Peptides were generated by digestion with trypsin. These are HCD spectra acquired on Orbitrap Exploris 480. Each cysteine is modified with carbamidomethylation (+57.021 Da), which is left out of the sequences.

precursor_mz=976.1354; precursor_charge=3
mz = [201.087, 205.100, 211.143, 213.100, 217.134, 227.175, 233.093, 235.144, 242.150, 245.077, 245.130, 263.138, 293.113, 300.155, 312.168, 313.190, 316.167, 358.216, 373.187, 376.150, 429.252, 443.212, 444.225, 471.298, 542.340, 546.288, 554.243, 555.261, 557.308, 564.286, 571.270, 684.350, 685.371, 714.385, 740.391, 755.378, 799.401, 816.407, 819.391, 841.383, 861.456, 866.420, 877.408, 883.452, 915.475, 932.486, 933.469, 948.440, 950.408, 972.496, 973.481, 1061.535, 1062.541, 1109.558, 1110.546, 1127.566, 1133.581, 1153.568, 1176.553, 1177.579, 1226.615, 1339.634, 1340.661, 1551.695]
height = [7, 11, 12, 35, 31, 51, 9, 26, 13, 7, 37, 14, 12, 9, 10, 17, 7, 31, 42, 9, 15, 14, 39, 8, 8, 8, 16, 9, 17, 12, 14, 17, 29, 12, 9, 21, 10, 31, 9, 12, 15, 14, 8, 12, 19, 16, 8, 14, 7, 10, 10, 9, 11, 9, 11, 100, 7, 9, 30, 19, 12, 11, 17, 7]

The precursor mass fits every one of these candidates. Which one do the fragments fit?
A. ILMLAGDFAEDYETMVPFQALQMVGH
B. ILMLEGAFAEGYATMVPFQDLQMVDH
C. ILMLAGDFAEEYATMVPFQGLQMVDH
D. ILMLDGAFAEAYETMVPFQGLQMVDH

A, that is, ILMLAGDFAEDYETMVPFQALQMVGH. Matched b and y ions: 20 for A, 3 for B, 8 for C and 7 for D.

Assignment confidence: firm, 99%
Assigned peaks: y2+ = 213.100, y3+ = 312.168, y4+ = 443.212, y5+ = 571.270, y6+ = 684.350, y7+ = 755.378, y8+ = 883.452, y10+ = 1127.566, y10++ = 564.286, y11+ = 1226.615, b2+ = 227.175, b3+ = 358.216, b4+ = 471.298, b5+ = 542.340, b7+ = 714.385, b8+ = 861.456, b9+ = 932.486, b10+ = 1061.535, b11+ = 1176.553, b12+ = 1339.634, y5-NH3+ = 554.243, y8-NH3+ = 866.420, y10-NH3+ = 1110.546, y12-NH3+ = 1340.661, b14-H2O+ = 1551.695, AE internal = 201.087, LQ internal = 242.150, ED internal = 245.077, LM internal = 245.130, YE internal = 293.113, MLA internal = 316.167, PFQ internal = 373.187, LMLA internal = 429.252, PFQA internal = 444.225, PFQAL internal = 557.308, PFQALQ internal = 685.371, b10+ isotope = 1062.541